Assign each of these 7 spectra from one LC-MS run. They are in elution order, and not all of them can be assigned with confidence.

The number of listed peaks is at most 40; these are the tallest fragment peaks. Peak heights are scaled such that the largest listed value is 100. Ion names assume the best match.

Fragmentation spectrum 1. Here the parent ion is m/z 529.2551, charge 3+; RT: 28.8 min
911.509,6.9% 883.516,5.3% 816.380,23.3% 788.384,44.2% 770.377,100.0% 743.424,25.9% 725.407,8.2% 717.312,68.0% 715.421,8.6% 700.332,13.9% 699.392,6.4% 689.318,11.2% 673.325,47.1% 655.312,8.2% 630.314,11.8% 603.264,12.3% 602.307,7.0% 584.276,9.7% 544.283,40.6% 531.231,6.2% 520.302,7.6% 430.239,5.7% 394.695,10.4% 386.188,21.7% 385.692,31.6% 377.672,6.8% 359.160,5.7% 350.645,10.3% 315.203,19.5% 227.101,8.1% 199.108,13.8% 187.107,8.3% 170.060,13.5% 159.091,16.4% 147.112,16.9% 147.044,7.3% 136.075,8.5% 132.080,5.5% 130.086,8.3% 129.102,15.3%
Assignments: 770.377 y7 | 717.312 b5 | 673.325 y6 | 788.384 a6 | 544.283 y5 | 385.692 y7^2 | 816.380 b6 | 159.091 immonium W | 700.332 b11^2 | 199.108 int PE-CO | 603.264 b4 | 689.318 a5 | 350.645 b5-NH3^2 | 584.276 int PENSR | 187.107 y2 | 655.312 y6-H2O | 227.101 int PE | 531.231 int MREN | 359.160 b5^2 | 430.239 y4
Putative peptide: WMRENVPENSRPA (99%)
Chemical formula: C67H104N22O21S | Calculated mass: 1584.7467 Da | Mass error: -2.0 ppm | Backbone bonds with an ion: 7 of 12 | Protein: Adapter SH3BGRL (SH3BGRL, O75368) | Specificity: one end was not made by the enzyme

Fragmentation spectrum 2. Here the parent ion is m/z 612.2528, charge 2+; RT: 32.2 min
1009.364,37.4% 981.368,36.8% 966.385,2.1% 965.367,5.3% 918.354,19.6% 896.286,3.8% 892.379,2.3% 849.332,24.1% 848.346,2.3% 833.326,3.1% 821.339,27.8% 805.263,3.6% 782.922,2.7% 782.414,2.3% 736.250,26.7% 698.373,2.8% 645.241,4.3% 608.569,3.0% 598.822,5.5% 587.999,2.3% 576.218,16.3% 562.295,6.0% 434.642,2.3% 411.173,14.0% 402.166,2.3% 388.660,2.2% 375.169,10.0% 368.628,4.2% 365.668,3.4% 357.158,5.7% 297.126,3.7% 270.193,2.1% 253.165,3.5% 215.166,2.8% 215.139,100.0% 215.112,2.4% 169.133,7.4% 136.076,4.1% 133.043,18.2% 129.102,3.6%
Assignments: 215.139 y2 | 1009.364 b8 | 981.368 a8 | 821.339 a7 | 736.250 b6 | 849.332 b7 | 133.043 immonium C(cam) | 576.218 b5 | 375.169 y3 | 357.158 y3-H2O | 368.628 b6^2
Putative peptide: GSRC(cam)DC(cam)IC(cam)PV (75%)

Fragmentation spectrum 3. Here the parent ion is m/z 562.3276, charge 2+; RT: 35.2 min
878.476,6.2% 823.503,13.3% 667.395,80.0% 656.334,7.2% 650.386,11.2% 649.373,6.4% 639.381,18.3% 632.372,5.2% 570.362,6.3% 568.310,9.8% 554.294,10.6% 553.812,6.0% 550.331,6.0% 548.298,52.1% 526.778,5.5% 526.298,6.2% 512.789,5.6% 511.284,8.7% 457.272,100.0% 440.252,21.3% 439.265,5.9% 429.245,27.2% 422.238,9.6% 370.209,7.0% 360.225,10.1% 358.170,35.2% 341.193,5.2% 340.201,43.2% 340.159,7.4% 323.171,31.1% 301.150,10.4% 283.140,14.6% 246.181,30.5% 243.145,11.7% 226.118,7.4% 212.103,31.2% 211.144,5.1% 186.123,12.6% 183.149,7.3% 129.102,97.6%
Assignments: 457.272 y4 | 129.102 y1-H2O | 246.181 y2 | 440.252 y4-NH3 | 650.386 y6-NH3 | 554.294 b6 | 360.225 y3 | 422.238 int PIPN | 649.373 b7-H2O | 570.362 y5 | 878.476 b9 | 526.298 a6 | 553.812 p-NH3^2 | 439.265 y4-H2O | 211.144 b2-NH3
Putative peptide: KVGGDPIPNVK (80%)

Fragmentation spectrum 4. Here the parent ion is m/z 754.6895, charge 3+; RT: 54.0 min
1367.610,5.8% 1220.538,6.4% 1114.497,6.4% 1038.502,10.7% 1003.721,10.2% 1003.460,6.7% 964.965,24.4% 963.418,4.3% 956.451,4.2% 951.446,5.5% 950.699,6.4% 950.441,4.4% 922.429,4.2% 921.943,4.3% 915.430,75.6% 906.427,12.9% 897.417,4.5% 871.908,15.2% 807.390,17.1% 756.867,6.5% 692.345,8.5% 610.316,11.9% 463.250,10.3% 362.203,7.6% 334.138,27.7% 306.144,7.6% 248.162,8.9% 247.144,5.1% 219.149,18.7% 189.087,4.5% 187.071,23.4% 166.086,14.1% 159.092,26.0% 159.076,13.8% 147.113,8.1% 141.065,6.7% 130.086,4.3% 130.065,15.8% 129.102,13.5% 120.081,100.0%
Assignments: 120.081 immonium F | 915.430 y17^2 | 334.138 b3 | 964.965 y18^2 | 187.071 b2 | 219.149 int FV-CO | 807.390 y15^2 | 871.908 y16^2 | 159.076 a2 | 129.102 y1-H2O | 906.427 y17-H2O^2 | 610.316 y5 | 1038.502 y19^2 | 463.250 y4 | 248.162 y2 | 692.345 y13^2 | 147.113 y1 | 362.203 y3 | 306.144 a3 | 756.867 y14^2 | 247.144 int FV | 130.086 y1-NH3 | 956.451 y18-NH3^2
Putative peptide: GEFVSETESRGSESGIFTNTK (99%)
Chemical formula: C95H148N26O38 | Calculated mass: 2261.0448 Da | Mass error: +0.8 ppm | Backbone bonds with an ion: 12 of 20 | Protein: Fibrinogen alpha chain (FGA, P02671) | Specificity: one end was not made by the enzyme

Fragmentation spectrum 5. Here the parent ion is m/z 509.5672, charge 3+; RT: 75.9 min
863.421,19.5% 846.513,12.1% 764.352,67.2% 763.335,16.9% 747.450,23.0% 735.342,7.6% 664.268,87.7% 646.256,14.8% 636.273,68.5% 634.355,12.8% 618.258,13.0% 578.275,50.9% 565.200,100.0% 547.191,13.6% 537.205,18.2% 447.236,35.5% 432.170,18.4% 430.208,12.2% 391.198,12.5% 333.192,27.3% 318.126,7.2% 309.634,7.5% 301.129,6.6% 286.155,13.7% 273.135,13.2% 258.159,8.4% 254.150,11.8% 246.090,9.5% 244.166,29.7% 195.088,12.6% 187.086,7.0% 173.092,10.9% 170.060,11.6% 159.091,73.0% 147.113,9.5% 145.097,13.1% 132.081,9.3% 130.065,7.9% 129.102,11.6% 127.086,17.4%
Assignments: 565.200 b6 | 664.268 b7 | 159.091 immonium W | 636.273 a7 | 764.352 y5 | 578.275 y4 | 447.236 y3 | 333.192 y2 | 863.421 y6 | 432.170 int WMN | 537.205 a6 | 763.335 b8 | 646.256 b7-H2O | 286.155 int VW | 547.191 b6-H2O | 273.135 int NW-CO | 195.088 b2 | 430.208 y3-NH3 | 129.102 y1-H2O | 147.113 y1 | 246.090 int MN | 258.159 int VW-CO | 735.342 a8 | 318.126 int WM | 301.129 int NW
Putative peptide: HGT(-h2o)DDGVVWMNWK (35%); else HGTD(-h2o)DGVVWMNWK (25%); else HGTDD(-h2o)GVVWMNWK (25%)
Protein: Fibrinogen beta chain (FGB, P02675)

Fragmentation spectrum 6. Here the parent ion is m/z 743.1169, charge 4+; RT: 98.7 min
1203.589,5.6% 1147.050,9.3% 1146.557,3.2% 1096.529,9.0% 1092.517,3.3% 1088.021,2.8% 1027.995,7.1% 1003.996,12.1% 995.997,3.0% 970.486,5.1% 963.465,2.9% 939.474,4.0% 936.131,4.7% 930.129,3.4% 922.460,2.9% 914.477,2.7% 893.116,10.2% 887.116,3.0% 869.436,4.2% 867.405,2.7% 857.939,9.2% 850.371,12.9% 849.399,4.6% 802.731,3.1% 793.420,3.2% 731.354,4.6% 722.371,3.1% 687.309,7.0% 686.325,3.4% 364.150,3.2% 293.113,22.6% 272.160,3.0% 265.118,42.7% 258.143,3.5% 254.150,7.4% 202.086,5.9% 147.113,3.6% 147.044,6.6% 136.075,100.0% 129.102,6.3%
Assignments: 136.075 immonium Y | 265.118 a2 | 293.113 b2 | 850.371 y7 | 1003.996 b17^2 | 893.116 y23^3 | 1147.050 y19^2 | 1096.529 y18^2 | 254.150 int ASI-H2O | 1027.995 y17^2 | 687.309 y6 | 129.102 y1-H2O | 1203.589 y20^2 | 970.486 y16^2 | 936.131 y24^3 | 731.354 y18^3 | 869.436 y22^3 | 939.474 b16^2 | 147.113 y1 | 258.143 y2-NH3 | 364.150 b3 | 802.731 y20^3 | 272.160 int ASI | 963.465 y8 | 1088.021 y18-NH3^2
Putative peptide: YEASILTHDSSIRYLQEIYN(-nh3)SNNQK (10%); else YEASILTHDSSIRYLQEIYNSN(-nh3)NQK (10%); else YEASILTHDSSIRYLQEIYNSNN(-nh3)QK (10%); else YEASILTHDSSIRYLQEIYNSNNQ(-nh3)K (10%)

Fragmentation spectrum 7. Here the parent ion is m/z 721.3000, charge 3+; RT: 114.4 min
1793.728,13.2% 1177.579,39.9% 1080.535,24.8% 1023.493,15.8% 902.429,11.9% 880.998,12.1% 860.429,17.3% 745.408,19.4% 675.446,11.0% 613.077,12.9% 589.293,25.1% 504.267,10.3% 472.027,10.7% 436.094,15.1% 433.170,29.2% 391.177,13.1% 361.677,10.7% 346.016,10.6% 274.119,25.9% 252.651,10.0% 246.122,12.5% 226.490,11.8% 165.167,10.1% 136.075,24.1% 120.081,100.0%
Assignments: 120.081 immonium F | 1177.579 y10 | 433.170 int PGYD | 274.119 b2 | 589.293 y10^2 | 1080.535 y9 | 136.075 immonium Y | 745.408 y6 | 860.429 y7 | 1023.493 y8 | 436.094 int C(cam)DC(cam) | 391.177 y3 | 246.122 a2 | 504.267 y4
Putative peptide: SWEC(cam)DC(cam)FPGYDLQLDEK (99%)
Chemical formula: C94H132N22O33S2 | Calculated mass: 2160.8769 Da | Mass error: +0.6 ppm | Backbone bonds with an ion: 8 of 16 | Protein: Pro-epidermal growth factor (EGF, P01133) | Specificity: one end was not made by the enzyme

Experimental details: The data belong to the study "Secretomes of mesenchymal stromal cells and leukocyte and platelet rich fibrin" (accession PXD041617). The sample is from Homo sapiens. Sample conditions: material: L-PRF conditioned medium; extract: conditioned medium, 3 kDa ultrafiltration. Digestion protease: trypsin. The mass spectrometer used was LTQ Orbitrap Elite, with HCD as the fragmentation method.